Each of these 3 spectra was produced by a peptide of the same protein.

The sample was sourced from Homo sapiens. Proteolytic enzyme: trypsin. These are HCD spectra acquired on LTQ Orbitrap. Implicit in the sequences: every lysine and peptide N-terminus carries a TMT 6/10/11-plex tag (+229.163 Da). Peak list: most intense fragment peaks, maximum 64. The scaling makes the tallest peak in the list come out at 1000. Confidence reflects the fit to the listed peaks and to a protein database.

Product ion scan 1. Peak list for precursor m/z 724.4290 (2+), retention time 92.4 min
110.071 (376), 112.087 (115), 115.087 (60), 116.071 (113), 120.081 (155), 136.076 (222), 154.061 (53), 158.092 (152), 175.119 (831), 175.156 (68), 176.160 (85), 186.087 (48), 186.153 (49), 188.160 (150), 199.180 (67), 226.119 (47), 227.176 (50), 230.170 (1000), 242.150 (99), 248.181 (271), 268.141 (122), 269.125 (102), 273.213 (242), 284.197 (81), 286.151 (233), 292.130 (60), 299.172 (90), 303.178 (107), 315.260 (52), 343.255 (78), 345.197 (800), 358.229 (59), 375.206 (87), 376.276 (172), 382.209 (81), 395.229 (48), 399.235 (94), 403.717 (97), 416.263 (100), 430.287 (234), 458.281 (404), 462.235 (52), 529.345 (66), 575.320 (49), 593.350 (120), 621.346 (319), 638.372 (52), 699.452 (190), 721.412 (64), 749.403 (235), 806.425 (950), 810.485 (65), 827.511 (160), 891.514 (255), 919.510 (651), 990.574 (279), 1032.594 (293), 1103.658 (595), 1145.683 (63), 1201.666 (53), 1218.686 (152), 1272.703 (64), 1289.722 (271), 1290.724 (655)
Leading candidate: DLYQGLLLQR
Confidence: almost certain
Ions assigned: y1 175.12; y2 303.18; y3 416.26; y4 529.35; y6 699.45; y7 827.51; y8 990.57; y9 1103.66; b1 345.20; b2 458.28; b3 621.35; b4 749.40; b5 806.43; b6 919.51; b7 1032.59; b8 1145.68; y1-NH3 158.09; y2-NH3 286.15; y3-NH3 399.24; y7-NH3 810.49; a2 430.29; a3 593.35; a4 721.41; a6 891.51; int. QG 186.09; int. LL-CO 199.18; int. LL 227.18; int. LQ 242.15; int. GLL 284.20; int. YQ 292.13; int. QGL 299.17; int. LYQG 462.24; immonium R-NH3 112.09; immonium Y 136.08; tag ion 230.17

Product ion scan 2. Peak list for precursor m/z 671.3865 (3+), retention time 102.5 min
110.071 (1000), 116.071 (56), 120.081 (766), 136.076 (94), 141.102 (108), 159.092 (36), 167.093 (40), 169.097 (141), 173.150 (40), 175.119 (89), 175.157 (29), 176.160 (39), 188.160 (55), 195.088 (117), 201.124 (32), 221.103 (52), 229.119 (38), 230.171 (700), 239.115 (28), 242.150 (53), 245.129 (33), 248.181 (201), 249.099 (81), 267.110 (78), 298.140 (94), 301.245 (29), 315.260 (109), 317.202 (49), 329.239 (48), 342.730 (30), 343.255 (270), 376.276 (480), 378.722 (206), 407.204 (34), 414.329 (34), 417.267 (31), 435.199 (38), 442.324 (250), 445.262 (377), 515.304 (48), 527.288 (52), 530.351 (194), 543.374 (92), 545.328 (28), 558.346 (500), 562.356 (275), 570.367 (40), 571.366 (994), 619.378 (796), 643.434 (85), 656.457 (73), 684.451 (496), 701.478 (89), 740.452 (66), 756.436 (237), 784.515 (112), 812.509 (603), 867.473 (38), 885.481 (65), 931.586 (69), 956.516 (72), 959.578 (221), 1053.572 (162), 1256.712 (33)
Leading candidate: LVEIQFPAEHGWK
Confidence: almost certain
Ions assigned: y1 376.28; y2 562.36; y3 619.38; y4 756.44; y4²⁺ 378.72; y5 885.48; y6 956.52; y7 1053.57; y7²⁺ 527.29; b1 343.26; b2 442.32; b3 571.37; b4 684.45; b5 812.51; b6 959.58; b9 1256.71; y2-NH3 545.33; y5-H2O 867.47; a1 315.26; a2 414.33; a3 543.37; a4 656.46; a5 784.52; a6 931.59; int. PA-CO 141.10; int. HG-CO 167.09; int. PA 169.10; int. HG 195.09; int. VE-CO 201.12; int. VE 229.12; int. EH-CO 239.12; int. IQ 242.15; int. FP 245.13; int. EH-H2O 249.10; int. EH 267.11; int. PAE 298.14; int. PAEH 435.20; immonium H 110.07; immonium F 120.08; immonium W 159.09; tag ion 230.17

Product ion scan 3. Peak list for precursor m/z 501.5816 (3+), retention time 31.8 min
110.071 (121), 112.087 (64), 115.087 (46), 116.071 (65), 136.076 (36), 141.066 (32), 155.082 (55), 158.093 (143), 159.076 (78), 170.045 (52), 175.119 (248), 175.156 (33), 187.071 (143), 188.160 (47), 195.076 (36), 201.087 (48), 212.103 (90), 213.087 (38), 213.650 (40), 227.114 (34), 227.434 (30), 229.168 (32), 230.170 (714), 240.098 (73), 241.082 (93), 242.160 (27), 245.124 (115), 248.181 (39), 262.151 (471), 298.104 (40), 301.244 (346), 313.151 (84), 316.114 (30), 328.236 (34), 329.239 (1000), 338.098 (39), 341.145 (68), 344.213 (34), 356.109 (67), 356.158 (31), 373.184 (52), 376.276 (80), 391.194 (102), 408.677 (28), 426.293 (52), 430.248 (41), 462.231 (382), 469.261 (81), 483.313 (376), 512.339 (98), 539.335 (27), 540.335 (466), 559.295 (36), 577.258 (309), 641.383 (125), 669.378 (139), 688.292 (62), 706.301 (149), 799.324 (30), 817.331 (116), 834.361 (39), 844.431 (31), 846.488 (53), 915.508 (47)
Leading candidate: VPGGEQEDAESR
Confidence: almost certain
Ions assigned: y1 175.12; y2 262.15; y3 391.19; y4 462.23; y5 577.26; y6 706.30; y7 834.36; b1 329.24; b2 426.29; b3 483.31; b4 540.34; b5 669.38; y1-NH3 158.09; y2-NH3 245.12; y3-H2O 373.18; y6-H2O 688.29; y7-NH3 817.33; y7-H2O²⁺ 408.68; a1 301.24; a4 512.34; a5 641.38; int. PG 155.08; int. GE-CO 159.08; int. GE 187.07; int. AE 201.09; int. PGG 212.10; int. EDA-H2O 298.10; int. EDA 316.11; int. PGGE 341.15; immonium R-NH3 112.09; tag ion 230.17

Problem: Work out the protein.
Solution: E3 ubiquitin-protein ligase RNF213 (RNF213, Q63HN8).